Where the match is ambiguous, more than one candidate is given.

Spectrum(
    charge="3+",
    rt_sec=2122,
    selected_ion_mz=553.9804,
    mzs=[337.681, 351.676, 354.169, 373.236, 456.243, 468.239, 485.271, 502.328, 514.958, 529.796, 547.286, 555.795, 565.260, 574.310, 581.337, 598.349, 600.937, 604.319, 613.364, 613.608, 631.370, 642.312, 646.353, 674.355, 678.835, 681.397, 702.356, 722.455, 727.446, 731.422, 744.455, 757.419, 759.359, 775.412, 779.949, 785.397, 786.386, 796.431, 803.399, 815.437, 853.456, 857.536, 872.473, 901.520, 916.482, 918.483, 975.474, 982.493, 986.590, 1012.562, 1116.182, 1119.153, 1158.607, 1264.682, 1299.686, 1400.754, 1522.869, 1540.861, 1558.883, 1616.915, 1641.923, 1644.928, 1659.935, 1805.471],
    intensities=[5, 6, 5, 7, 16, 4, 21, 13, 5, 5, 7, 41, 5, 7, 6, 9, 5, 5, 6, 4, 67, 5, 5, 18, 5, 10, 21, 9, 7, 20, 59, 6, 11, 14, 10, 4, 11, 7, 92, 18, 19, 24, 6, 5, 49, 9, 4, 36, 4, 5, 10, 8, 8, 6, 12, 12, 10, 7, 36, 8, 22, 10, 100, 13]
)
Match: TPTRFAEIIEKNLK
Posterior probability: 99%
Mods: none | Chemical formula: C75H126N20O22 | Precursor error: -9.7 ppm | Explained intensity: 62% | Bond coverage: 10 of 13 | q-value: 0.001 | Source protein: Cytosol aminopeptidase (LAP3, P28838) | Residues whose order the peaks leave open: T3-R4, F5-A6, K11-N12
Peak annotations: 1659.94: p, 803.40: b7, 631.37: y5, 744.46: y6, 916.48: b8, 1558.88: y13, 857.54: y7, 702.36: int. PTRFAE, 485.27: y8-NH3^2+, 731.42: y12^2+, 674.36: b6, 456.24: b4, 775.41: a7, 502.33: y4, 1400.75: b12, 786.39: b7-NH3, 779.95: y13^2+, 1158.61: b10, 1540.86: y13-H2O, 757.42: b13^2+, 613.36: y5-H2O, 337.68: b6^2+, 646.35: a6, 785.40: b7-H2O, 986.59: y8

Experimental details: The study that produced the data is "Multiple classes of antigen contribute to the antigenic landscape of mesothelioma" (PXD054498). Biological source: Homo sapiens. Recorded for this sample: material: pleural effusion cells; clinical group: epithelioid malignant pleural mesothelioma; extract: HLA class I peptides (W6/32 immunoprecipitation). Measurement was carried out with no protease digestion. These spectra were measured on Bruker Daltonics timsTOF series.